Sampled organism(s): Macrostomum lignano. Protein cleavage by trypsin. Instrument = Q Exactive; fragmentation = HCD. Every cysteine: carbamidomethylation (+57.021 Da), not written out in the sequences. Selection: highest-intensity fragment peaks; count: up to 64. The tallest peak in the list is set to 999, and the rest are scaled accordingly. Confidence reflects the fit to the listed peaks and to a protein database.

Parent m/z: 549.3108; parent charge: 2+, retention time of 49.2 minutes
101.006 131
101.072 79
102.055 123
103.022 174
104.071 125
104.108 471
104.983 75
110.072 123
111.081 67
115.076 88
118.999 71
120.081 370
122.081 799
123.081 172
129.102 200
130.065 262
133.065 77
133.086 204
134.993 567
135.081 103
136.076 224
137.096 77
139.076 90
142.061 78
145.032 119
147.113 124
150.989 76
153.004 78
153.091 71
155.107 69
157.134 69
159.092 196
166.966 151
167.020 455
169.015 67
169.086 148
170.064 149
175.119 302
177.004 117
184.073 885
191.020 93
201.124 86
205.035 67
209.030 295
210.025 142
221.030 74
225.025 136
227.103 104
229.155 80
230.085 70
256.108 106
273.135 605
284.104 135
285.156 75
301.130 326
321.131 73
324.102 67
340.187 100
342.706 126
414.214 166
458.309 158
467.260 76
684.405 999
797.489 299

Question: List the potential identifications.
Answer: NWLPEIVAR
Reliability: 95%
Alternative assignments: none in contention

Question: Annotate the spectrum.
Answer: 102.055: imm E, 159.092: imm W, 175.119: y(1), 273.135: a(2), 284.104: b(2)-NH3, 301.130: b(2), 340.187: internal-LPE, 342.706: y(6)^2, 414.214: b(3), 458.309: y(4), 684.405: y(6), 797.489: y(7)

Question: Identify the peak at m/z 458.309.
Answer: m/z 458.309 = y(4); the last 4 residues (IVAR), charge 1+.